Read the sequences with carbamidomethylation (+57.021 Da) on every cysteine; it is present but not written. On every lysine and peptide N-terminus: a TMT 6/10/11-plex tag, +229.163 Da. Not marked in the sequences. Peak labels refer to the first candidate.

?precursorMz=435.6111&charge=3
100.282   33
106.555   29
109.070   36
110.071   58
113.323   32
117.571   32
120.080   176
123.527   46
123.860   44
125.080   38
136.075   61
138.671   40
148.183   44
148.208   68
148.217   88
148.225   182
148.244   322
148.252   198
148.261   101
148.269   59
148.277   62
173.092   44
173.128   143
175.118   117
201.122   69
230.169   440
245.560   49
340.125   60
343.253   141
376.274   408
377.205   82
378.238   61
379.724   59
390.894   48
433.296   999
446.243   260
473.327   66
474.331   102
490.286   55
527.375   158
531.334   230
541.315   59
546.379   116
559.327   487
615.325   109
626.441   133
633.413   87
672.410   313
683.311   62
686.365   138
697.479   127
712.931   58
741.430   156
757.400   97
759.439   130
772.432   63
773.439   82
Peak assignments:
mz,ion
376.274,y1
433.296,y2
546.379,y3
633.413,y4
446.243,b2
559.327,b3
672.410,b4
759.439,b5
541.315,b3-H2O
741.430,b5-H2O
531.334,a3
173.128,internal SL-CO
201.122,internal SL
230.169,whole tag
Candidate: ESLLSIGK, probability 0.99
Mods: only the fixed ones
Formula: C53[13C]8H107N11[15N]2O17
Calculated monoisotopic mass: 1303.8117 Da
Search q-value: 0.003
From protein: Protein FAM136A (FAM136A, A0ABI7X973)
Protein's organism: Felis catus
Order taken from the database: E1-S2

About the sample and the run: Origin (species): Felis catus. Experimental condition: material: kidney cortex. Enzyme: trypsin. Instrument of acquisition: Orbitrap Fusion Lumos.